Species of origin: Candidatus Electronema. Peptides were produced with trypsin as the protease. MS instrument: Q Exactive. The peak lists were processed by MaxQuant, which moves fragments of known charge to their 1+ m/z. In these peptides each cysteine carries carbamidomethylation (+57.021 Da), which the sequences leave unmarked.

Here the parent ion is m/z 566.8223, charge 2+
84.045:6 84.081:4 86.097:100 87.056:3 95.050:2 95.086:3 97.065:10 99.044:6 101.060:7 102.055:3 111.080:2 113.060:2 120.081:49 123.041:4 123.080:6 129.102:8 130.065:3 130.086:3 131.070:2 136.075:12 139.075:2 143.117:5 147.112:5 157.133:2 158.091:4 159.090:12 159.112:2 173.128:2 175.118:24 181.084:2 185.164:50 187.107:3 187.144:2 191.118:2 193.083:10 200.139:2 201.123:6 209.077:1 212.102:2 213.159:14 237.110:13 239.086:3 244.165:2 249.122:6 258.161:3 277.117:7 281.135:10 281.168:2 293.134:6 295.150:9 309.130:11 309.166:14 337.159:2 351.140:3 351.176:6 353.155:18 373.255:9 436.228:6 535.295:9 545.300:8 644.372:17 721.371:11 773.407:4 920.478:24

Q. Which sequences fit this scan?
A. VIFEVGDVVR (99%)

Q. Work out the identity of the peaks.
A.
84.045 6 imm E-H2O
84.081 4 n/a
86.097 100 imm L/I
87.056 3 n/a
95.050 2 n/a
95.086 3 n/a
97.065 10 n/a
99.044 6 n/a
101.060 7 n/a
102.055 3 imm E
111.080 2 n/a
113.060 2 n/a
120.081 49 imm F
123.041 4 n/a
123.080 6 n/a
129.102 8 n/a
130.065 3 n/a
130.086 3 n/a
131.070 2 n/a
136.075 12 n/a
139.075 2 n/a
143.117 5 n/a
147.112 5 n/a
157.133 2 n/a
158.091 4 y1-NH3
159.090 12 n/a
159.112 2 n/a
173.128 2 n/a
175.118 24 y1
181.084 2 n/a
185.164 50 a2
187.107 3 n/a
187.144 2 n/a
191.118 2 n/a
193.083 10 n/a
200.139 2 n/a
201.123 6 n/a
209.077 1 n/a
212.102 2 n/a
213.159 14 b2
237.110 13 n/a
239.086 3 n/a
244.165 2 n/a
249.122 6 internal FE-CO
258.161 3 n/a
277.117 7 internal FE
281.135 10 n/a
281.168 2 n/a
293.134 6 n/a
295.150 9 n/a
309.130 11 n/a
309.166 14 n/a
337.159 2 n/a
351.140 3 n/a
351.176 6 n/a
353.155 18 n/a
373.255 9 y3
436.228 6 n/a
535.295 9 n/a
545.300 8 y5
644.372 17 y6
721.371 11 n/a
773.407 4 y7
920.478 24 y8

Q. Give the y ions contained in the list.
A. y1, y3, y5, y6, y7 and y8.

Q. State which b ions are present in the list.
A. b2.

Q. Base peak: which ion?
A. That's imm L/I at m/z 86.097, in other words the immonium ion of leucine or isoleucine.